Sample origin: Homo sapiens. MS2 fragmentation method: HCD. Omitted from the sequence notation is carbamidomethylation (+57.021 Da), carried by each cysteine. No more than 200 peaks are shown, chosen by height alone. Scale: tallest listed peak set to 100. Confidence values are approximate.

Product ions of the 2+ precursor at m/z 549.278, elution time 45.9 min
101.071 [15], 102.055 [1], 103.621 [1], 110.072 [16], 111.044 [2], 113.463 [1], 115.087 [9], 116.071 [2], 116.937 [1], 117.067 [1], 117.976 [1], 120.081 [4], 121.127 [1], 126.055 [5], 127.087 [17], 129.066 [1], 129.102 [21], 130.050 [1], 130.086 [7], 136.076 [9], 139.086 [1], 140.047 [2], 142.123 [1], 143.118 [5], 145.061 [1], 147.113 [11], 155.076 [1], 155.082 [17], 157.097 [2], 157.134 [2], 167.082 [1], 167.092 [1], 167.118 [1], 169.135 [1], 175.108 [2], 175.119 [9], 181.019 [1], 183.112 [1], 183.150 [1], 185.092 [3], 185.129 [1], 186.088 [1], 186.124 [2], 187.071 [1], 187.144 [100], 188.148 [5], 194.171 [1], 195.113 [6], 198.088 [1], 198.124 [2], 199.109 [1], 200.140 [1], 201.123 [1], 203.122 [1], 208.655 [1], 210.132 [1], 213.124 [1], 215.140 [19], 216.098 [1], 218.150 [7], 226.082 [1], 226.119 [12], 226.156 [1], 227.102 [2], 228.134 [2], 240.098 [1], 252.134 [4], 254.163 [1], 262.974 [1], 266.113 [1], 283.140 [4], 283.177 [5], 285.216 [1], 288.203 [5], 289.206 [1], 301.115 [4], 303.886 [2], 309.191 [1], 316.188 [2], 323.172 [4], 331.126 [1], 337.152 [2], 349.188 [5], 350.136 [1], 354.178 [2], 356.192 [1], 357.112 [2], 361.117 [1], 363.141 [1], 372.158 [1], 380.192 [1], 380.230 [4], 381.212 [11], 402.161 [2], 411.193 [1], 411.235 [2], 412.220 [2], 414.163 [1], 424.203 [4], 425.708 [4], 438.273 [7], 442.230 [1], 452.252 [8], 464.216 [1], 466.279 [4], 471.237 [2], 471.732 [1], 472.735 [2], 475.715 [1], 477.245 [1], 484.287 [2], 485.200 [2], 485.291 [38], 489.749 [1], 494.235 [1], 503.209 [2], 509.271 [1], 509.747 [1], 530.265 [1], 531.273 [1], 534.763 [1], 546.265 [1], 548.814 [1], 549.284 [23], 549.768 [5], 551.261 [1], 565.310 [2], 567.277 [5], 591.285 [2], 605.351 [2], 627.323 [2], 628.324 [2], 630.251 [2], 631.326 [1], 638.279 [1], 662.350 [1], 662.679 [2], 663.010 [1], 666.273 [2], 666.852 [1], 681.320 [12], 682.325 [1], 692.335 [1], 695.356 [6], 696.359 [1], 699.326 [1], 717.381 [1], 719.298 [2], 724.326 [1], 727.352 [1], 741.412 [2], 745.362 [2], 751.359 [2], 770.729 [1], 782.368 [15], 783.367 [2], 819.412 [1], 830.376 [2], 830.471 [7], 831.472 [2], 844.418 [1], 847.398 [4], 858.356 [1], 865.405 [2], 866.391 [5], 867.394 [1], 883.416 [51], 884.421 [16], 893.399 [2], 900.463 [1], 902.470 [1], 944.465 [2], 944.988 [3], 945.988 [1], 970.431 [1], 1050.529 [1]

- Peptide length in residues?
  Its length is 10 residues.

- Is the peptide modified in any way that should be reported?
  No modifications to list.

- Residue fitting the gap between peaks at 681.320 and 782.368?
  The interval measures 101.048 and matches threonine (T), residue mass 101.048.

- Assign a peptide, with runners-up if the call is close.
  1) TLTTNDAYAK - 99%

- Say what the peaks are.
  129.10 (y1-H2O), 130.09 (y1-NH3), 136.08 (immonium Y), 147.11 (y1), 187.07 (internal DA), 187.14 (a2), 188.15 (a2 isotope), 198.09 (internal TN-H2O), 200.14 (y2-H2O), 201.12 (y2-NH3), 215.14 (b2), 216.10 (internal TN), 218.15 (y2), 301.12 (internal NDA), 316.19 (b3), 331.13 (internal TND), 350.14 (internal DAY), 381.21 (y3), 402.16 (internal TNDA), 452.25 (y4), 489.75 (y9-H2O++), 531.27 (b5), 567.28 (y5), 681.32 (y6), 682.33 (y6 isotope), 699.33 (b7-H2O), 782.37 (y7), 783.37 (y7 isotope), 865.41 (y8-H2O), 866.39 (y8-NH3), 867.39 (y8-NH3 isotope), 883.42 (y8), 884.42 (y8 isotope)

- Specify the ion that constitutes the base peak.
  m/z 187.144 = a2; the first 2 residues (TL), charge 1+, minus CO.

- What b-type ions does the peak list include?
  b2, b3 and b5.

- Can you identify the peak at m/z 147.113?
  m/z 147.113 = y1; the last residue (K), charge 1+.

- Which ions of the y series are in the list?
  y1, y2, y3, y4, y5, y6, y7 and y8.